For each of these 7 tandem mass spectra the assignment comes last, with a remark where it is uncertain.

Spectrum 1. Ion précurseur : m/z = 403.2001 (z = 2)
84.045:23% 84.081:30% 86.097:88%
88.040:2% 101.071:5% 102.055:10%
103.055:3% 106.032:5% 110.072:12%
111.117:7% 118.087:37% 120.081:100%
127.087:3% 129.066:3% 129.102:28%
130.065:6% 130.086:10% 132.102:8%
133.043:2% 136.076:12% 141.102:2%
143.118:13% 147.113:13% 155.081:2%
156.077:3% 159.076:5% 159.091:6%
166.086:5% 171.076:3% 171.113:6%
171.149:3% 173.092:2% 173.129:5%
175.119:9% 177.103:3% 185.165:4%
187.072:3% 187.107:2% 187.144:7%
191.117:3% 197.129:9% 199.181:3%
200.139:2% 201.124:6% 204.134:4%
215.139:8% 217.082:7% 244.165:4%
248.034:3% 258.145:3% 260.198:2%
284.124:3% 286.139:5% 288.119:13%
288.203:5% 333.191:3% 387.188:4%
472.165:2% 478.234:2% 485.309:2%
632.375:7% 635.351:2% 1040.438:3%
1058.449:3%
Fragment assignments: 88.040 D immonium | 118.087 y1 | 217.082 b2 | 288.119 b3 | 387.188 b4
Sequences that fit:
1. TDAVDSVV - 55%

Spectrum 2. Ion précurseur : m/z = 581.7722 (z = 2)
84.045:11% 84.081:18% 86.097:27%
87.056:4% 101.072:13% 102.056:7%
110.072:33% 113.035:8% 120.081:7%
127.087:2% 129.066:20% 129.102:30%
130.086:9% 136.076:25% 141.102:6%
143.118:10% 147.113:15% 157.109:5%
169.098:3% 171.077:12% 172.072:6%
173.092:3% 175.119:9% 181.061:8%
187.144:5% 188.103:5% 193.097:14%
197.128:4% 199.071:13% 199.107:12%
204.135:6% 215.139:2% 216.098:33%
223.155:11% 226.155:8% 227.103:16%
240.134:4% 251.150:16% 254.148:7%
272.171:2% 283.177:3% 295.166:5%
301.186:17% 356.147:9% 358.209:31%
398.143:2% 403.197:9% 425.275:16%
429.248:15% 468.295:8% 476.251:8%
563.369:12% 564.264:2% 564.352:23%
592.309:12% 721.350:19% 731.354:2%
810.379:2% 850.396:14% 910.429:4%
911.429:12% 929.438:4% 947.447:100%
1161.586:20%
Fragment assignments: none
Sequences that fit: unidentified

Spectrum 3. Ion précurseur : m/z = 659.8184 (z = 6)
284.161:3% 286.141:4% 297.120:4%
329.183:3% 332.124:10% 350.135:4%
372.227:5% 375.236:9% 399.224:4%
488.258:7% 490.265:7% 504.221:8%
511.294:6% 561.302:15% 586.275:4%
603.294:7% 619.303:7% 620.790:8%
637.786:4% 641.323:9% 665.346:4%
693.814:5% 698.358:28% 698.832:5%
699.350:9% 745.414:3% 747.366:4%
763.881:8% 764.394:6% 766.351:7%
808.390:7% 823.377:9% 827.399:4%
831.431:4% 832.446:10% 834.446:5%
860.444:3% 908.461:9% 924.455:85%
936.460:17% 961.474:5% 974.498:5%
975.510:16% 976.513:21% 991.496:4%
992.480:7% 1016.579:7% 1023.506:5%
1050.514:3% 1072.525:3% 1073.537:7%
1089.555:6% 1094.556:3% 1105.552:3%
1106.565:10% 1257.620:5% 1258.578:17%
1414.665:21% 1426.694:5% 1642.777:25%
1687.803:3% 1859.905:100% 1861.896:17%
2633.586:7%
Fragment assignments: none
Sequences that fit: unassigned

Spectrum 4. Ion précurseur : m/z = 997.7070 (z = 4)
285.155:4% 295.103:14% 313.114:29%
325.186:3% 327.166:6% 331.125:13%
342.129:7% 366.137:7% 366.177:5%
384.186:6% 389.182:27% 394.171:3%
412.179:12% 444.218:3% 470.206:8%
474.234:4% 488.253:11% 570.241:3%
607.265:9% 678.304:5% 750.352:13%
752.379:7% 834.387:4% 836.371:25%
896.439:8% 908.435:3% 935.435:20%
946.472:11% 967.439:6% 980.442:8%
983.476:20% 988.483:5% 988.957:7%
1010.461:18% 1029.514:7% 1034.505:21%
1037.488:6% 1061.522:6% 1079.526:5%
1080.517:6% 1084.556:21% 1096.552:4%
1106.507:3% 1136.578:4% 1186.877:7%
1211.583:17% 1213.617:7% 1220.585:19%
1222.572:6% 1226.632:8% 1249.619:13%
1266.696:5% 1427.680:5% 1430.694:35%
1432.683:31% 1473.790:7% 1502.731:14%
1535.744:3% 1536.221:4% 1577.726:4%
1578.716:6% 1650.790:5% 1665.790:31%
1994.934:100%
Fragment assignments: 313.114 b3-H2O | 331.125 b3 | 389.182 PYQ internal | 412.179 b4-H2O | 470.206 y3 | 488.253 VPYQ internal | 607.265 y4 | 678.304 y5 | 836.371 y7 | 935.435 y8 | 1034.505 y9 | 1186.877 y31(3+) | 1220.585 y10 | 1577.726 y13
Sequences that fit:
1. ENSVPYQVSLN(deam)SGYHFC(cam)GGSLINDQWVVSAAHC(cam)YK - 35%
2. ENSVPYQVSLNSGYHFC(cam)GGSLIN(deam)DQWVVSAAHC(cam)YK - 20%
3. ENSVPYQ(deam)VSLNSGYHFC(cam)GGSLINDQWVVSAAHC(cam)YK - 10%
4. ENSVPYQVSLNSGYHFC(cam)GGSLINDQ(deam)WVVSAAHC(cam)YK - 5%
Same sequence; the site is what is uncertain.

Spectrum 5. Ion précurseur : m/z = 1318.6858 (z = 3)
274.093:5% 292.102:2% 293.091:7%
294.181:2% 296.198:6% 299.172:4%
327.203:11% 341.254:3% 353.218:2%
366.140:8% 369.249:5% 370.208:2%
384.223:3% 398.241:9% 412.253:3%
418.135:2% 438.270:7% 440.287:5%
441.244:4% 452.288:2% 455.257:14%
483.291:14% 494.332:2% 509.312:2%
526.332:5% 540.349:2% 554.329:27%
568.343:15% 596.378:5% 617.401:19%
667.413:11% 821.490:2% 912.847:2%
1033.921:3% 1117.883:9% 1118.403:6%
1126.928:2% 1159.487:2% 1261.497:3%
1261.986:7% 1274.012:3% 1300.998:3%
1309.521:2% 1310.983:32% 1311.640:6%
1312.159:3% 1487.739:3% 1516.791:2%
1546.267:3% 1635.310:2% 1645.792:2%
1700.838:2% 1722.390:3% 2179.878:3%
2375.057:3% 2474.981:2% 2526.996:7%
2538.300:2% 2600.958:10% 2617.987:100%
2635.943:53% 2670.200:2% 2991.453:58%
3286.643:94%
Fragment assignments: 294.181 y2 | 296.198 VPV internal | 299.172 AAGV internal | 327.203 AIAA internal | 341.254 a4 | 353.218 GVPV internal | 369.249 b4 | 440.287 b5 | 540.349 a7 | 568.343 b7 | 617.401 y5 | 667.413 b8 | 821.490 y7 | 1635.310 y30-NH3(2+) | 2991.453 y27 | 3286.643 y30
Sequences that fit:
1. AIAIAAGVPVVPGTDSPISSLHEAHEFSNTYGFPIIFK isolated at M+1 - 50%
2. AIAIAAGVPVVPGTDSPISSLHEAHEFSN(deam)TYGFPIIFK - 10%
Deamidation and a 13C precursor both add about 1 Da.

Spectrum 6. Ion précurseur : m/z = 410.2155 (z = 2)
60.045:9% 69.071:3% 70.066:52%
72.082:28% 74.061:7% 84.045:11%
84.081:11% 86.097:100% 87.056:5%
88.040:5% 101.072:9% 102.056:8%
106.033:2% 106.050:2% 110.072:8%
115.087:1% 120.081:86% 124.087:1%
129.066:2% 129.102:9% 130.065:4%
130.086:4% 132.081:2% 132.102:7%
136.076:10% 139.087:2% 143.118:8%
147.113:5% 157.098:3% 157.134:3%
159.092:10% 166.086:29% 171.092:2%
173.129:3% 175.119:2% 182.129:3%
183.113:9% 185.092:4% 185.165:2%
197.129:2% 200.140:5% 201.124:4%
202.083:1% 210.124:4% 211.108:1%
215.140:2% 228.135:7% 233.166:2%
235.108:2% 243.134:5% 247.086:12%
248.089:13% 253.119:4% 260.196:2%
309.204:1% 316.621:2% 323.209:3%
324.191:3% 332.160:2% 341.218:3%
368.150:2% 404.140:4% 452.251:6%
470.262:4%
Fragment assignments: 60.045 S immonium | 70.066 P immonium | 72.082 V immonium | 84.045 E-H2O immonium | 86.097 L/I immonium | 101.072 a1 | 102.056 E immonium | 120.081 F immonium | 157.098 PS-CO internal | 166.086 y1 | 185.092 PS internal | 200.140 a2 | 210.124 b2-H2O | 211.108 b2-NH3 | 215.140 LE-CO internal | 228.135 b2 | 235.108 y2-H2O | 243.134 LE internal | 253.119 y2 | 323.209 b3-H2O | 324.191 b3-NH3 | 332.160 y3-H2O | 341.218 b3 | 452.251 b4-H2O | 470.262 b4
Sequences that fit:
1. QVLEPSF - 70%

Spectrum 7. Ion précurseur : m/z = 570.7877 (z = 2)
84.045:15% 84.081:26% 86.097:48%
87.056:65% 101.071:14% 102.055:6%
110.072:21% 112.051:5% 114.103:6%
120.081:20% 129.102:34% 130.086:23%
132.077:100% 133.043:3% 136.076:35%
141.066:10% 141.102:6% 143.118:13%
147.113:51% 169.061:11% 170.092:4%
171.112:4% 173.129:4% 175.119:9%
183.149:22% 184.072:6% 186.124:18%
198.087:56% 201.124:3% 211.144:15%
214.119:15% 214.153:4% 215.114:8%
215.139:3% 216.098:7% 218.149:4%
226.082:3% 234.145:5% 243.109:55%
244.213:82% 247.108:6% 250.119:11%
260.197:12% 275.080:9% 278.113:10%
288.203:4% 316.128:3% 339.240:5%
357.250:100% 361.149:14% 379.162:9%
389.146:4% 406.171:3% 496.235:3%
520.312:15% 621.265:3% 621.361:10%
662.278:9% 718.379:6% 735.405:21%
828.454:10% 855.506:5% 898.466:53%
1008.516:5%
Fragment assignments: 84.045 Q-NH3 immonium | 84.081 K-NH3 immonium | 86.097 L/I immonium | 87.056 a1 | 101.071 Q immonium | 129.102 y1-H2O | 130.086 y1-NH3 | 136.076 Y immonium | 147.113 y1 | 183.149 PI-CO internal | 198.087 NT-H2O internal | 211.144 PI internal | 215.114 a2 | 216.098 NT internal | 226.082 b2-NH3 | 243.109 b2 | 250.119 YN-CO internal | 260.197 y2 | 278.113 YN internal | 339.240 y3-H2O | 357.250 y3 | 361.149 YNT-H2O internal | 379.162 YNT internal | 389.146 b3-NH3 | 406.171 b3 | 520.312 y4 | 621.265 b5 | 621.361 y5 | 718.379 y6-NH3 | 735.405 y6 | 898.466 y7 | 1008.516 y8-H2O
Sequences that fit:
1. (cam)-GQYNTYPIK - 70%

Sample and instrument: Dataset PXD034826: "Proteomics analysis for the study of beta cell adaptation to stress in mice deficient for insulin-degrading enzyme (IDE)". The analysed material came from Mus musculus. For digestion, trypsin was used. The data come from timsTOF. Fragment m/z values are singly charged equivalents where a charge could be assigned, and as recorded otherwise.